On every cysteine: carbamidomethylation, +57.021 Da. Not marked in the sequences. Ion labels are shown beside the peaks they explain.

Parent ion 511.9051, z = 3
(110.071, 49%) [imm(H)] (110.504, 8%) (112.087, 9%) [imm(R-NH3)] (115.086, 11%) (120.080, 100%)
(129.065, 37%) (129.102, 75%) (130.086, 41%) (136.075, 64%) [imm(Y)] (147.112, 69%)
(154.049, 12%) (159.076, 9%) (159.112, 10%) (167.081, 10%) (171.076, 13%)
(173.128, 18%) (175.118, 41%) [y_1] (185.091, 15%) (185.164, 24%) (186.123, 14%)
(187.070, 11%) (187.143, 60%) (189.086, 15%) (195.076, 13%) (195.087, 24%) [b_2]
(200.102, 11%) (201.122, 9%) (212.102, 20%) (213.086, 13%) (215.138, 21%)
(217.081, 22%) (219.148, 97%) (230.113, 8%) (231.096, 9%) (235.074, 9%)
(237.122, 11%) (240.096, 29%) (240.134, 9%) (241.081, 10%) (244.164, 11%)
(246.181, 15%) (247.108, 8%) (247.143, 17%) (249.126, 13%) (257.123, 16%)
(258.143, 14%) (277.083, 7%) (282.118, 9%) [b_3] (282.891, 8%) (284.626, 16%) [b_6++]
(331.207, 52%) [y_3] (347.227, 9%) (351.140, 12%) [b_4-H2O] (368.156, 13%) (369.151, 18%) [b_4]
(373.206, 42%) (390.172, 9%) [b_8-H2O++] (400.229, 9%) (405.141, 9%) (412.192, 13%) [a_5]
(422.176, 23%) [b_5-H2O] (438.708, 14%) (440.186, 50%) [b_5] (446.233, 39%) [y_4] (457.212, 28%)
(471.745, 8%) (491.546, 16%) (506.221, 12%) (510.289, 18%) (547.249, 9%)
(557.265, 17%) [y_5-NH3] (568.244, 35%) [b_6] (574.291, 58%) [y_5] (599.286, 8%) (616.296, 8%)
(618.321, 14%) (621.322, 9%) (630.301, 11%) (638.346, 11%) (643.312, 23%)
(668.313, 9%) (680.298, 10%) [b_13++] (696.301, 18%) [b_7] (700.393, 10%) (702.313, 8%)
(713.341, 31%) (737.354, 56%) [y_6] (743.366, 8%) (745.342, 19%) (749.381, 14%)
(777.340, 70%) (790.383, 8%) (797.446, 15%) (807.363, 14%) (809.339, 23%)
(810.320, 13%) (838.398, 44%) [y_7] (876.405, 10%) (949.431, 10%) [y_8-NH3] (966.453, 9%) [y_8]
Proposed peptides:
* HGSSAQQTYQDGVR (near certain)
PTMs: none
Formula: C62H96N22O24
Precursor error: -2.2 ppm
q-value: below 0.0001
From protein: Junction plakoglobin a (JUP, A0A671TTF4)
Organism: Sparus aurata
Stretches of unproven order: H1-G2, G12-V13

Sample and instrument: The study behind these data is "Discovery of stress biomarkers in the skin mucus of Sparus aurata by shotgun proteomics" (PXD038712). The analysed material came from Sparus aurata. Sample conditions: material: skin mucus; treatment: hypoxia. The enzyme used for digestion was trypsin. The instrument in this experiment was Q Exactive.